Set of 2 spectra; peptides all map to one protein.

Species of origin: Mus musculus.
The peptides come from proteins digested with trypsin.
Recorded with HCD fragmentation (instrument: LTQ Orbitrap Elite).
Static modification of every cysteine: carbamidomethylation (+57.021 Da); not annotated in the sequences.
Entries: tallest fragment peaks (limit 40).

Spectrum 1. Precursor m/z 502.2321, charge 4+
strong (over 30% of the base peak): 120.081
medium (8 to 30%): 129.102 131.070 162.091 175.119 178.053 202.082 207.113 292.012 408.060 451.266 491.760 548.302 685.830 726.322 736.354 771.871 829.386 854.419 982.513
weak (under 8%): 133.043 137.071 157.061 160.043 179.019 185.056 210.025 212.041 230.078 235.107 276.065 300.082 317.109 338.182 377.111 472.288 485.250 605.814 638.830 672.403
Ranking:
- FSNDATCDIKKCDLYR - 99%
Matched peaks: imm. F = 120.081, y10++ = 685.830, a2 = 207.113, y11++ = 736.354, y6 = 854.419, y5 = 726.322, y3 = 451.266, y1 = 175.119, y13++ = 829.386, internal SN = 202.082, y12++ = 771.871, y7 = 982.513, y7++ = 491.760, y8++ = 548.302, internal CD = 276.065, y9++ = 605.814, internal ND = 230.078, internal SND = 317.109, b2 = 235.107, internal TCD = 377.111, imm. C(cam) = 133.043, y2 = 338.182

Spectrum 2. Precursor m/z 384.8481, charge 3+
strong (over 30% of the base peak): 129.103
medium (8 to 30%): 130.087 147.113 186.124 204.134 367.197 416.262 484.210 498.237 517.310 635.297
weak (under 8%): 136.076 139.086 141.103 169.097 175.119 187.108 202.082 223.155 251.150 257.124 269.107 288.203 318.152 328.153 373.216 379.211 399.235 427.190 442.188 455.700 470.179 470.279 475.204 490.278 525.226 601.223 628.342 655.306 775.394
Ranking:
- GKGGSMHMYGK - 99%
Matched peaks: y1-H2O = 129.103, y2 = 204.134, y4 = 498.237, y3 = 367.197, y9++ = 484.210, b2 = 186.124, y5 = 635.297, y1-NH3 = 130.087, y1 = 147.113, y5++ = 318.152, internal GGS = 202.082, b2-NH3 = 169.097, imm. Y = 136.076, b7++ = 328.153, y7++ = 427.190, y8++ = 455.700, b7 = 655.306, y2-NH3 = 187.108, b9++ = 475.204

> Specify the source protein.
Pyruvate dehydrogenase E1 component subunit alpha, testis-specific form, mitochondrial (Pdha2, P35487).

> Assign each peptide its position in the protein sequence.
FSNDATCDIKKCDLYR (31-46), GKGGSMHMYGK (149-159).

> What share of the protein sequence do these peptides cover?
In residues: 27 of 391, or 7%.